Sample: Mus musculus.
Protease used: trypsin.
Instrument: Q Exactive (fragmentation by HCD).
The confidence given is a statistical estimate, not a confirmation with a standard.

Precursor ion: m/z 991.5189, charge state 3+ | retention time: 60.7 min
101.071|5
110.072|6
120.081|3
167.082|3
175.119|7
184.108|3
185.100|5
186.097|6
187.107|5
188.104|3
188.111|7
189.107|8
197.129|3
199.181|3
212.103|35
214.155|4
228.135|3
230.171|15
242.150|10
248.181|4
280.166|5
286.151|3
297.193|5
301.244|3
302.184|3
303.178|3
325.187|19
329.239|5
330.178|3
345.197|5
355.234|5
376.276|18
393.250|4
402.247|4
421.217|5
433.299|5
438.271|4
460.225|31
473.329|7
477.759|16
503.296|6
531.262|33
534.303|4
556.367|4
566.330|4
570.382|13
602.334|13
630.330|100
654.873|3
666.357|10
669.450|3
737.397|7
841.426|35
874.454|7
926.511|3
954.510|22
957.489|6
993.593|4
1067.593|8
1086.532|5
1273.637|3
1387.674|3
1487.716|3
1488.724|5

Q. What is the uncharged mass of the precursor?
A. Computed: 2971.535 Da. Method: (m/z − 1.00728) × 3.

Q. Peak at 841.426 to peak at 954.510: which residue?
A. gap=113.084; residue=leucine or isoleucine (L/I); residue mass=113.084

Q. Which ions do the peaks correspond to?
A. 175.119 -> y1; 303.178 -> y2; 402.247 -> y3; 503.296 -> y4; 666.357 -> y5; 737.397 -> y6; 874.454 -> y7; 345.197 -> b1; 460.225 -> b2; 531.262 -> b3; 630.330 -> b4; 841.426 -> b6; 954.510 -> b7; 1067.593 -> b8; 286.151 -> y2-NH3; 957.489 -> y8-CH4SO; 1086.532 -> y9-CH4SO; 1487.716 -> y13-CH4SO; 602.334 -> a4; 926.511 -> a7; 184.108 -> PN-CO internal; 187.107 -> SV internal; 197.129 -> VP internal; 212.103 -> PN internal; 214.155 -> IQ-CO internal; 228.135 -> NL internal; 242.150 -> IQ internal; 325.187 -> PNL internal; 355.234 -> LIQ internal; 438.271 -> PNLI internal; 566.330 -> PNLIQ internal; 101.071 -> imm Q; 110.072 -> imm H; 230.171 -> cleaved tag; 1488.724 -> y13-CH4SO 13C

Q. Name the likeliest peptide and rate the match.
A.
1) [+229.1629]-DDAVPNLIQLITNSVEM[+15.9949]HAYTVQR - secure

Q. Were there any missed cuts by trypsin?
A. Missed sites: 0.

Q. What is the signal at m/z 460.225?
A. The peak at m/z 460.225 is assigned to b2, which represents the first 2 residues (DD), charge 1+.

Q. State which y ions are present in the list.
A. y1, y2, y3, y4, y5, y6 and y7.